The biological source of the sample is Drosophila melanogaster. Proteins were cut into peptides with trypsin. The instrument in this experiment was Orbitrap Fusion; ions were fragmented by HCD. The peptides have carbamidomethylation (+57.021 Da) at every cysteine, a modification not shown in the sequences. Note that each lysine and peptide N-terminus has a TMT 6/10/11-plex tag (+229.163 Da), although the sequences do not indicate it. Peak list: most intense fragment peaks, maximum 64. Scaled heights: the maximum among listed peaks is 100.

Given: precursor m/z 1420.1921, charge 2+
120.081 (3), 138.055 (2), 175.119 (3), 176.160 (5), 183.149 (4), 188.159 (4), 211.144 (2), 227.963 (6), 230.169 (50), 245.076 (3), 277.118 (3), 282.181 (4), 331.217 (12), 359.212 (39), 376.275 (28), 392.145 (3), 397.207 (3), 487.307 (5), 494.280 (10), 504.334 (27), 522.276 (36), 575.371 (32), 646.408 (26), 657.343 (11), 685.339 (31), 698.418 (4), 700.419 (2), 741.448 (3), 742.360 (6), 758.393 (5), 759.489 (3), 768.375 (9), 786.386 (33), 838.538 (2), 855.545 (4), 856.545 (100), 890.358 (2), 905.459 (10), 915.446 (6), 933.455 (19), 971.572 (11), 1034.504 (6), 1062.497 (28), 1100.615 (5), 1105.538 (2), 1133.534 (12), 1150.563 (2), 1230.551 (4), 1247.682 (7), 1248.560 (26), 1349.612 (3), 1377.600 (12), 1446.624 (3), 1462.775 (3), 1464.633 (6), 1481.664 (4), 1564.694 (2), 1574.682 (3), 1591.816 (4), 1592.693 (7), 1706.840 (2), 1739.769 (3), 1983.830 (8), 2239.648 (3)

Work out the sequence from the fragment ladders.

The neutral mass calculated from the precursor m/z 1420.1921 and charge 2+ is 2838.370 Da.

From a start of water plus a proton (19.018), the y ions read from the C-terminal end:
y1 376.275: +357.257 = K(+229.16)
y2 504.334: +128.059 = Q
y3 575.371: +71.037 = A
y4 646.408: +71.037 = A
y5 759.489: +113.081 = L/I
y6 856.545: +97.056 = P
y7 971.572: +115.027 = D
y8 1100.615: +129.043 = E
y9 1247.682: +147.067 = F
y11 1462.775: +215.093 = a gap that could be N + T, or Q + S
y12 1591.816: +129.041 = E
y13 1706.840: +115.024 = D
Gap between the last y ion and the whole peptide (MH+): 1132.54 = residues left unassigned

b series | from N-terminus | start H+ (1.007):
b1 359.212: +358.205 = E with the terminal +229.16
b2 522.276: +163.064 = Y
b3 685.339: +163.063 = Y
b4 786.386: +101.047 = T
b5 933.455: +147.069 = F
b6 1062.497: +129.042 = E
b7 1133.534: +71.037 = A
b8 1248.560: +115.026 = D
b9 1377.600: +129.040 = E
b10 1464.633: +87.033 = S
b11 1592.693: +128.060 = Q
b12 1739.769: +147.076 = F
b14 1983.830: +244.061 = a gap that could be D + E

EYYTFEADESQFEDPLAAQK, calculated mass 2838.364 Da, is the peptide that was matched. These steps cannot tell L from I.

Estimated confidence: 0.99
Annotation:
120.081: immonium F
183.149: internal PL-28
211.144: internal PL
230.169: cleaved tag
245.076: internal DE
277.118: internal FE
282.181: internal PLA
331.217: a(1)
359.212: b(1)
376.275: y(1)
392.145: internal FED
397.207: internal DPLA
487.307: y(2)-17
494.280: a(2)
504.334: y(2)
522.276: b(2)
575.371: y(3)
646.408: y(4)
657.343: a(3)
685.339: b(3)
758.393: a(4)
759.489: y(5)
768.375: b(4)-18
786.386: b(4)
856.545: y(6)
905.459: a(5)
915.446: b(5)-18
933.455: b(5)
971.572: y(7)
1034.504: a(6)
1062.497: b(6)
1100.615: y(8)
1105.538: a(7)
1133.534: b(7)
1230.551: b(8)-18
1247.682: y(9)
1248.560: b(8)
1349.612: a(9)
1377.600: b(9)
1446.624: b(10)-18
1462.775: y(11)
1464.633: b(10)
1564.694: a(11)
1574.682: b(11)-18
1591.816: y(12)
1592.693: b(11)
1706.840: y(13)
1739.769: b(12)
1983.830: b(14)